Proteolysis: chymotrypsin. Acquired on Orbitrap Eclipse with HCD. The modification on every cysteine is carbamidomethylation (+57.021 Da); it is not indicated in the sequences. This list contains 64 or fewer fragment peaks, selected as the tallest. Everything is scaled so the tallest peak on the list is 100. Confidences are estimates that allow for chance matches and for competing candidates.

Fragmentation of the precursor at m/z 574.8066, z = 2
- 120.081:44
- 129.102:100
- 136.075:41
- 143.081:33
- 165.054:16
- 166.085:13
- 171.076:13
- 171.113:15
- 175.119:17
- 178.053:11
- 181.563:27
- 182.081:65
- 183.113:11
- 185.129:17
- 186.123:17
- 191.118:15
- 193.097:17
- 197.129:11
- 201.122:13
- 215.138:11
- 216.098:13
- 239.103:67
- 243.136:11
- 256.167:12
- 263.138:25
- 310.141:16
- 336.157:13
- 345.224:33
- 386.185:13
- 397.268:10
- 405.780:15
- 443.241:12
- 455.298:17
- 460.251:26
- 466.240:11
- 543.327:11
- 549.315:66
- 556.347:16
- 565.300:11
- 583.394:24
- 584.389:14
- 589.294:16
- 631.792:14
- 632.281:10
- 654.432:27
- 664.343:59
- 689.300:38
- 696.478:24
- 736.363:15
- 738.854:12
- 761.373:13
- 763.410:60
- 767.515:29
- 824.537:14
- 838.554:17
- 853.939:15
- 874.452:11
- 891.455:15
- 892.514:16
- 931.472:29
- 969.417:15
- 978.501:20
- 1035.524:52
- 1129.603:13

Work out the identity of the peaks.
mz,ion
549.315,y4
763.410,y6
664.343,y5
1035.524,y9
120.081,imm. F
978.501,y8
171.113,b2
166.085,y1

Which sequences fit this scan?
1. LGSQVDQRVF, 0.99

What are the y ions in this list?
y1, y4, y5, y6, y8 and y9.